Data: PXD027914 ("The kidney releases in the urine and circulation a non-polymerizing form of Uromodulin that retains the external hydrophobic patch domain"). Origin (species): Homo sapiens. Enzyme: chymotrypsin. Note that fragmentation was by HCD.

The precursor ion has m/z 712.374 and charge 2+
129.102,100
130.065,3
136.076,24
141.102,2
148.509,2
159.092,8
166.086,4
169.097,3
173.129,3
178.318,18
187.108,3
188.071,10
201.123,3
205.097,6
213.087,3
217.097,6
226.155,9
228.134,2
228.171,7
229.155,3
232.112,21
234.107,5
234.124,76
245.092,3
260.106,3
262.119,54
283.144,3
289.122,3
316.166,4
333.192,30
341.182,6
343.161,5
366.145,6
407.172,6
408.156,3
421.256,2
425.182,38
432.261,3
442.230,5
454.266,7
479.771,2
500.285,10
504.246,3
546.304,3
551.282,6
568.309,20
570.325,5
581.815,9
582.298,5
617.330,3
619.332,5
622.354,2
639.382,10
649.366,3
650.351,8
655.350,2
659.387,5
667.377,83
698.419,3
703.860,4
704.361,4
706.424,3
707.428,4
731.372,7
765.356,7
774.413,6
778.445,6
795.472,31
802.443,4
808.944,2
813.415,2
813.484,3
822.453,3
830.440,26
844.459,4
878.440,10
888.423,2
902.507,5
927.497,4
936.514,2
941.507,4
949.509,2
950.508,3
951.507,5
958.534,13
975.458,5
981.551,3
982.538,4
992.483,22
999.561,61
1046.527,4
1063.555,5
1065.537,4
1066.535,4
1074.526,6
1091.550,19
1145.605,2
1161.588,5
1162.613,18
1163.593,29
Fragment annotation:
667.377	int PKDINV
234.124	a2+
999.561	y8+
262.119	b2+
425.182	b3+
333.192	y2+
136.076	Y immonium
992.483	b8+
568.309	int PKDIN
1091.550	b9+
878.440	b7+
500.285	y8++
226.155	int PK
581.815	y9++
159.092	W immonium
765.356	b6+
228.171	int VK
454.266	int PKDI
205.097	y1+
774.413	y6+
341.182	int PKD
1074.526	b9-NH3+
407.172	b3-H2O+
659.387	y5+
442.230	int DINV
902.507	y7+
343.161	int DIN
975.458	b8-NH3+
1063.555	a9+
982.538	y8-NH3+
704.361	prec-NH3++ 13C
703.860	prec-NH3++
316.166	y2-NH3+
432.261	y3+
546.304	y4+
504.246	int YPKD
408.156	b3-NH3+
981.551	y8-H2O+
245.092	b2-NH3+
655.350	y10++
1145.605	y9-NH3+
228.134	int IN
Peptide call: NFYPKDINVKW
ID confidence: confident, 99%
Runners-up: none close
Explained intensity: 57% | Termini: one end was not made by the enzyme | Residues whose order the peaks leave open: none